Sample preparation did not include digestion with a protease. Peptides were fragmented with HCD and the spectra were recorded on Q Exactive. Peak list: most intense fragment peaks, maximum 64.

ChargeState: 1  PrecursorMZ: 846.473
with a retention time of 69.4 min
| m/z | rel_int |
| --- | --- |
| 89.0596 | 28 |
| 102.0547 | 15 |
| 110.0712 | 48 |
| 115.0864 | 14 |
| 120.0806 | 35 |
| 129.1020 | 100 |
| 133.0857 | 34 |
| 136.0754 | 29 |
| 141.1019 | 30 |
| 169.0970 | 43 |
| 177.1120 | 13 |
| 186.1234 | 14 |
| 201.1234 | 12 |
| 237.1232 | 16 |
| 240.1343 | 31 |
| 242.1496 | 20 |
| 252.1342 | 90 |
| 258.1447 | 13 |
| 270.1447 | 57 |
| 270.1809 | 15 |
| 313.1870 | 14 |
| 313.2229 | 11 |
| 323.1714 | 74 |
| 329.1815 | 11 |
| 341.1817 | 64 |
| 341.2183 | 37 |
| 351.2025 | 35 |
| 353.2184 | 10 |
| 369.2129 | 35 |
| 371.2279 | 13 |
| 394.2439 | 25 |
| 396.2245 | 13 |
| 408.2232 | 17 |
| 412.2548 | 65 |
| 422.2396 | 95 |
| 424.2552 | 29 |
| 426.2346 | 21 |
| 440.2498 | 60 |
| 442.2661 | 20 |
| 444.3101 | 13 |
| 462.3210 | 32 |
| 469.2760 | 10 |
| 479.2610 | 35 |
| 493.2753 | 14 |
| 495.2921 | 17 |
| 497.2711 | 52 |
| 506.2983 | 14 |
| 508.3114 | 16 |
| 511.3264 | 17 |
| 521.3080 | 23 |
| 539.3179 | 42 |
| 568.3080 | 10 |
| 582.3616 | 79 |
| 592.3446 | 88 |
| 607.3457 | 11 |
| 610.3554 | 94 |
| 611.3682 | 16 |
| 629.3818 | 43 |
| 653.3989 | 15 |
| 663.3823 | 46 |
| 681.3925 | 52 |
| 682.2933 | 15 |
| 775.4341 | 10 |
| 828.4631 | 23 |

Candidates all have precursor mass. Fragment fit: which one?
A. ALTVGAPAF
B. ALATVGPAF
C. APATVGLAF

APATVGLAF (C).

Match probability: 99%
Fragment annotation: 237.1232 is y2, 506.2983 is y5, 607.3457 is y6, 775.4341 is y8, 169.0970 is b2, 240.1343 is b3, 341.1817 is b4, 440.2498 is b5, 497.2711 is b6, 610.3554 is b7, 681.3925 is b8, 323.1714 is b4-18, 422.2396 is b5-18, 479.2610 is b6-18, 592.3446 is b7-18, 663.3823 is b8-18, 141.1019 is a2, 313.1870 is a4, 412.2548 is a5, 469.2760 is a6, 582.3616 is a7, 653.3989 is a8, 828.4631 is parent-18, 201.1234 is internal TV, 242.1496 is internal GLA, 252.1342 is internal PAT-18, 258.1447 is internal TVG, 270.1447 is internal PAT, 270.1809 is internal VGL, 329.1815 is internal ATVG, 341.2183 is internal VGLA, 369.2129 is internal PATV, 371.2279 is internal TVGL, 426.2346 is internal PATVG, 539.3179 is internal PATVGL, 120.0806 is immonium F